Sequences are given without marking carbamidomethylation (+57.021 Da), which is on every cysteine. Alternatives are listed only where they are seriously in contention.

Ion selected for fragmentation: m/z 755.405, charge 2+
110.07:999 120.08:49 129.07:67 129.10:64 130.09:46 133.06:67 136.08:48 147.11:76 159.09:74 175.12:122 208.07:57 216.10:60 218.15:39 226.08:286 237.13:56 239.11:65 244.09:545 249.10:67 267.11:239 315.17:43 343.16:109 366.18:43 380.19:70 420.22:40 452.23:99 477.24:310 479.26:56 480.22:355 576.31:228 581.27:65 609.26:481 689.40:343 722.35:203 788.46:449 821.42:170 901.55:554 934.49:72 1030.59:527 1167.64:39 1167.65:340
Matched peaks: 175.12 (y1), 420.22 (y4), 477.24 (y5), 576.31 (y6), 689.40 (y7), 788.46 (y8), 901.55 (y9), 1030.59 (y10), 1167.64 (y11), 244.09 (b2), 343.16 (b3), 480.22 (b4), 609.26 (b5), 722.35 (b6), 821.42 (b7), 934.49 (b8), 226.08 (b2-H2O), 216.10 (a2), 315.17 (a3), 452.23 (a4), 581.27 (a5), 237.13 (internal VH), 239.11 (internal HE-CO), 249.10 (internal HE-H2O), 267.11 (internal HE), 366.18 (internal VHE), 380.19 (internal HEI), 479.26 (internal VHEI), 110.07 (H immonium)
Candidate: (+27.99)-SQVHEIVLVGGSTR [moderate]; else S(+27.99)QVHEIVLVGGSTR [very weak]
Too few site-determining ions to place the modification firmly.
Source protein: Heat shock protein 70 (SMACR_08900, A0A8S8ZGZ7)
Protein positions: 327-340

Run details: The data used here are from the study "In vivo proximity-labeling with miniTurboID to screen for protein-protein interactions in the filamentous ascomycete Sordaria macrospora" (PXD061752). The sample was taken from Sordaria macrospora. The sample: material: mycelium, biotin affinity-enriched proteins; medium: Biomalt maize medium. Protease: trypsin. The spectra were recorded on Q Exactive HF. Where isotope peaks gave a fragment's charge, it was converted to its singly charged m/z.